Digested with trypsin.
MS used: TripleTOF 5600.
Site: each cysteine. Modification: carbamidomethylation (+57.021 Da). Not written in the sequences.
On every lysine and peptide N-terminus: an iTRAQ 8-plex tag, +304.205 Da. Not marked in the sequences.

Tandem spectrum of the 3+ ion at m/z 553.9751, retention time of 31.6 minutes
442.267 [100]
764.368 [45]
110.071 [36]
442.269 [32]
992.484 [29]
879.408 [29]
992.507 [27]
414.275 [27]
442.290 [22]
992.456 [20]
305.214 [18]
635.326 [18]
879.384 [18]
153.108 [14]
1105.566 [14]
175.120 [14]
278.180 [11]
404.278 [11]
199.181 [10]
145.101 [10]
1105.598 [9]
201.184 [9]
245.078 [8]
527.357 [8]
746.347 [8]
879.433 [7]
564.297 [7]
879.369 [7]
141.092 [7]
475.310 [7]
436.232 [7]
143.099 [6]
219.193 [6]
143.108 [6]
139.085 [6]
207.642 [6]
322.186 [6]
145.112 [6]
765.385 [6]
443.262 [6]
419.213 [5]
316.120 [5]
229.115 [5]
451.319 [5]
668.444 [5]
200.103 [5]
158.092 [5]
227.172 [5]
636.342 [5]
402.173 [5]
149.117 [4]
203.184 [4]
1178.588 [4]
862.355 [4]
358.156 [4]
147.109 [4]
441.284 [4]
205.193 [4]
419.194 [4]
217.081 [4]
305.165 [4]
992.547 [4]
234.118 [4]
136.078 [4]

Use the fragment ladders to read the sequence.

Precursor m/z 553.9751 at 3+ works out to 1658.903 Da neutral mass.

y series, C-terminal end first, starting from the mass of water plus a proton (19.018):
y1 175.120: +156.102 = R
y2 322.186: +147.066 = F
y3 436.232: +114.046 = N
y4 564.297: +128.065 = Q
y5 635.326: +71.029 = A
y6 764.368: +129.042 = E
y7 879.384: +115.016 = D
y8 992.484: +113.100 = L/I
y9 1105.566: +113.082 = L/I
Step from the last y ion to MH+: 554.34 = a gap that fits H + L/I, after taking off the terminal +304.21 (order open)

b ladder as read from the N-terminus, with a proton (1.007) as the base:
b1 442.269: +441.262 = H with the terminal +304.21
b3 668.444: +226.175 = possibly L/I + L/I

Across the two ladders, b 442.269 to the complement of y 1105.566: 113.08 = L/I

HIIIDEAQNFR, calculated mass 1658.905 Da, is the peptide that was matched. Caveat: nothing in these steps tells L from I.

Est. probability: 0.99
Explained peaks:
immonium H 110.07
y1-NH3 158.09
y1 175.12
b2(2+) 278.18
y2-NH3 305.17
intact tag 305.21
y2 322.19
a1 414.28
y3 436.23
b1 442.27
a2 527.36
y4 564.30
y5 635.33
b3 668.44
y6-H2O 746.35
y6 764.37
y7-NH3 862.36
y7 879.38
y8 992.48
y9 1105.57